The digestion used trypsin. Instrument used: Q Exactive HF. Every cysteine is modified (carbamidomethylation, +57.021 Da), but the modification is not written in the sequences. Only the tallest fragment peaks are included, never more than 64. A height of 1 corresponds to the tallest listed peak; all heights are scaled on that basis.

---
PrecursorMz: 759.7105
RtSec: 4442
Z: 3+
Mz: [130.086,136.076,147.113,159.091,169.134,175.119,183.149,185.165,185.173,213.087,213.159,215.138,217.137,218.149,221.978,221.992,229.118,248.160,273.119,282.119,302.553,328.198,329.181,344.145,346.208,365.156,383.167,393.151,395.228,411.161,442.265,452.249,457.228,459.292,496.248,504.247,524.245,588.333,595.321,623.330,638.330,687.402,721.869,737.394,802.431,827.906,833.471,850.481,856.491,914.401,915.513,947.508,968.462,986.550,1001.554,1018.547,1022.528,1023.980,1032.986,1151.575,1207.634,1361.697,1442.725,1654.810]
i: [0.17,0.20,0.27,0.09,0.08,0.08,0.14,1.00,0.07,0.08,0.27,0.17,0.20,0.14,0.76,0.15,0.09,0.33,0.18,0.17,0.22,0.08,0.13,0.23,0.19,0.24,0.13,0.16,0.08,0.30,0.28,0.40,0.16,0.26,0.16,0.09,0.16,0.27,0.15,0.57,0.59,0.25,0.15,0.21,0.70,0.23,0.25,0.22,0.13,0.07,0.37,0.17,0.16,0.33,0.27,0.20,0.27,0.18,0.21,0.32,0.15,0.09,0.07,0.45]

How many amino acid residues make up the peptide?
It has 20 residues.

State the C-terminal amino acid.
K, lysine.

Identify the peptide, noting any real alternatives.
VLESGHPDYKEGDLVWGFTK
Probability correct: 0.99

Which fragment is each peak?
{"a(2)": 185.165, "y(5)": 638.330, "y(14)": 1654.810, "y(4)": 452.249, "y(2)": 248.160, "y(10)": 1151.575, "int. ESGH": 411.161, "b(2)": 213.159, "y(1)": 147.113, "y(9)": 1022.528, "y(14)++": 827.906, "y(7)": 850.481, "y(6)": 737.394, "y(18)++": 1032.986, "Y immonium": 136.076, "y(18)-H2O++": 1023.980, "int. SGH": 282.119, "y(1)-NH3": 130.086, "y(17)++": 968.462, "y(12)++": 721.869, "int. PDYK": 504.247, "int. DL": 229.118, "W immonium": 159.091, "y(3)": 395.228, "int. PD": 213.087, "y(12)": 1442.725}
Looks chimeric with: IMIHQPLGGASGQAIDVEIQAK (3+, m/z 759.41): y(2) 218.149, y(3) 346.208, y(4) 459.292, y(5) 588.333, b(5) 623.330, y(6) 687.402, y(7) 802.431, b(7) 833.471, y(8) 915.513, b(9) 947.508, y(9) 986.550, b(10) 1018.547, b(14) 1361.697